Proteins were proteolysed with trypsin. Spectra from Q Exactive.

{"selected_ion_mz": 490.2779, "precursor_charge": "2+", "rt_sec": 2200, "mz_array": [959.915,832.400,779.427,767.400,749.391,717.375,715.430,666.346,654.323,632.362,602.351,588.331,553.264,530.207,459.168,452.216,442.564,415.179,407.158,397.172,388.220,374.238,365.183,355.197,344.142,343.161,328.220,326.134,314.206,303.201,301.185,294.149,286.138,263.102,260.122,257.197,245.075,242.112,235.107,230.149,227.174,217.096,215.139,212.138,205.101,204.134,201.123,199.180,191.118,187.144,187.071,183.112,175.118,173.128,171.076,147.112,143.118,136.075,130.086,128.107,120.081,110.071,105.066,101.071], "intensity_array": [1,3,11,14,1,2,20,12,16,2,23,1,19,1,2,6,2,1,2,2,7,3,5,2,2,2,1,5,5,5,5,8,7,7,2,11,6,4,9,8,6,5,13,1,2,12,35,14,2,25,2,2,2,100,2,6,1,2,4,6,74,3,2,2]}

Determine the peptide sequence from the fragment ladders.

Precursor: m/z 490.2779; charge: 2+; neutral mass: 978.541 Da.

From a start of water plus a proton (19.018), the y ions read from the C-terminal end:
y1 147.112: +128.094 = K
y2 294.149: +147.037 = M(+15.99)
y3 365.183: +71.034 = A
y4 452.216: +87.033 = S
y5 553.264: +101.048 = T
y6 666.346: +113.082 = L/I
y7 779.427: +113.081 = L/I
Last y ion to whole peptide (MH+): 200.12 = a mass that would fit L/I + S, or T + V

Starting from a proton (1.007), the b series reads from the N-terminus:
b2 201.123: +200.116 = a mass that would fit L/I + S, or T + V
b3 314.206: +113.083 = L/I

From these steps alone: (200.116 Da)LLTSAM(+15.99)K. Any L could be I.

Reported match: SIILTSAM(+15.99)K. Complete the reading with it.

SI accounts for the 200.116 gap (calc. 200.116).
Calculated mass 978.542 Da; observed 978.541 Da.

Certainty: very high
Marked peaks:
130.086: y1-17
147.112: y1
173.128: a2
183.112: b2-18
201.123: b2
230.149: y2-64
242.112: int TSA-18
260.122: int TSA
294.149: y2
301.185: y3-64
314.206: b3
328.220: int ILT
365.183: y3
388.220: y4-64
407.158: int TSAM(+15.99)
452.216: y4
553.264: y5
602.351: y6-64
666.346: y6
715.430: y7-64
779.427: y7
Likely co-fragmented peptide: FDEVDAVGK/2 at m/z 490.24, with y2 204.134, b2 263.102, y3 303.201, y4 374.238, y6 588.331, y7 717.375, y8 832.400